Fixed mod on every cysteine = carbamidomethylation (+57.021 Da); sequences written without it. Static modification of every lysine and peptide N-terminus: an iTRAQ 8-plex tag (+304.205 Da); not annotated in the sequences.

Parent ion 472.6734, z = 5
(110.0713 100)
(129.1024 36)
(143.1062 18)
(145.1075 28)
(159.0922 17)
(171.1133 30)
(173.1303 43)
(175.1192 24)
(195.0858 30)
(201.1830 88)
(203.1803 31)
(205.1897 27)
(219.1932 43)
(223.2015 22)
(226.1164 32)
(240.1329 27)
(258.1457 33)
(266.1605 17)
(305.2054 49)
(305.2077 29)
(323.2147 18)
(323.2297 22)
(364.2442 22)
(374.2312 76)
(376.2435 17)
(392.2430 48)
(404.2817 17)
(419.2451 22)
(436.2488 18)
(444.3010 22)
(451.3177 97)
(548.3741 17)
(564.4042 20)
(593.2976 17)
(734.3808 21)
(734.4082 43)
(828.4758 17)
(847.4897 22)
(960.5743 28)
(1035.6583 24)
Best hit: SLGGDIIHGVSEPQTLK
Est. probability: 90%
PTMs: only the fixed ones | Molecular formula: C90[13C]14H175N27[15N]2O32 | Calculated monoisotopic mass: 2358.3368 Da | Cleavages seen: 6 of 16 | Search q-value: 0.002 | Source protein: Intercellular adhesion molecule N-terminal domain-containing protein (ICAM2, A0ABI7ZU06) | Protein positions: 239-255 | Species: Felis catus | Observed mass: 2358.331 Da | Order not shown by the fragments: L2-D5, H8-T15
Fragment matches:
(110.0713 100) "immonium H"
(129.1024 36) "none"
(143.1062 18) "none"
(145.1075 28) "none"
(159.0922 17) "none"
(171.1133 30) "none"
(173.1303 43) "none"
(175.1192 24) "none"
(195.0858 30) "none"
(201.1830 88) "none"
(203.1803 31) "none"
(205.1897 27) "none"
(219.1932 43) "none"
(223.2015 22) "none"
(226.1164 32) "none"
(240.1329 27) "none"
(258.1457 33) "none"
(266.1605 17) "none"
(305.2054 49) "none"
(305.2077 29) "none"
(323.2147 18) "none"
(323.2297 22) "none"
(364.2442 22) "a1"
(374.2312 76) "none"
(376.2435 17) "none"
(392.2430 48) "b1"
(404.2817 17) "none"
(419.2451 22) "none"
(436.2488 18) "none"
(444.3010 22) "none"
(451.3177 97) "y1"
(548.3741 17) "none"
(564.4042 20) "y2"
(593.2976 17) "none"
(734.3808 21) "none"
(734.4082 43) "b5"
(828.4758 17) "none"
(847.4897 22) "b6"
(960.5743 28) "b7"
(1035.6583 24) "none"

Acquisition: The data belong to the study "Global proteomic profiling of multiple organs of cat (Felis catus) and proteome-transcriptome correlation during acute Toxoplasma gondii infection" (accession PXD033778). The sample derives from Felis catus. Conditions of this sample: time: 7 days post-infection. Proteins were digested with trypsin. The measurements were made on TripleTOF 5600.